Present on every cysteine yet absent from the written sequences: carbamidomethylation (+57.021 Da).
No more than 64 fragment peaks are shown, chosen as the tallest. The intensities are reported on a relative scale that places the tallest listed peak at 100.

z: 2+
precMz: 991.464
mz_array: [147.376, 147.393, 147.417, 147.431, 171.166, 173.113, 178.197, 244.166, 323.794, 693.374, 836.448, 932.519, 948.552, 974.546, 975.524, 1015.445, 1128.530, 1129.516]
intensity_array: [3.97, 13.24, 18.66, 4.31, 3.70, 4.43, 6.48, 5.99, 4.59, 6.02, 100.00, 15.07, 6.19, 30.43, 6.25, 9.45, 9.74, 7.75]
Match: LSPDNNNVLANNNNDEPK (0.60)
Peak annotations:
| m/z | ion |
|---|---|
| 244.166 | y_2 |
| 1015.445 | y_9 |
| 1128.530 | y_10 |

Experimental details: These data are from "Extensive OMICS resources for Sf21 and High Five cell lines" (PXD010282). Species in the dataset: Spodoptera frugiperda and Trichoplusia ni. The proteins were cleaved with trypsin. Charge deconvolution was applied to those fragments whose charge was readable.